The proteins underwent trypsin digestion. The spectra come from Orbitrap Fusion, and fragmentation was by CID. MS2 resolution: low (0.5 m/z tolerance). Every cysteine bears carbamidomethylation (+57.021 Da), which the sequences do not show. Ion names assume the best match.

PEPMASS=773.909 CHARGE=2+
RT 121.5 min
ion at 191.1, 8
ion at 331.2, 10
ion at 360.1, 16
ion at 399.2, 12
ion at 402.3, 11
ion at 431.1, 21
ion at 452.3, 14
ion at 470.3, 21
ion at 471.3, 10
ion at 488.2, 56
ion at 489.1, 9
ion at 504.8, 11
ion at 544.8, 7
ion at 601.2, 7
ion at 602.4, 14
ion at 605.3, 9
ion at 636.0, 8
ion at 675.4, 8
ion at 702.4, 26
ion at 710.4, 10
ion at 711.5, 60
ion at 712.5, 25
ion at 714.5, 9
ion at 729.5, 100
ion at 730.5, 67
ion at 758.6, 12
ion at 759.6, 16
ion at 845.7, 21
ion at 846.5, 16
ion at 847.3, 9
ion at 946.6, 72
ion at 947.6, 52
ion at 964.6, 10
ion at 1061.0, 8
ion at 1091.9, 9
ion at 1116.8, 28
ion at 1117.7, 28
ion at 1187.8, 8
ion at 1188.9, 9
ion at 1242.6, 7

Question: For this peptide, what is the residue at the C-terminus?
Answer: Lysine [K].

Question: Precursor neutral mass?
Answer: Neutral mass = 2 × (m/z − 1.00728) = 1545.803 Da.

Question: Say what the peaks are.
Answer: 946.6 y_8, 1188.9 y_10, 488.2 b_4, 470.3 b_4-H2O, 331.2 a_3, 489.1 b_4 iso1, 947.6 y_8 iso1

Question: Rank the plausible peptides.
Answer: KVMELESENLNLK
Confidence: confident

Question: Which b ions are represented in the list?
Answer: b4.

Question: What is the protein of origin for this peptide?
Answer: Coiled-coil domain-containing protein 110 (CCDC110, Q8TBZ0), residues 444 to 456.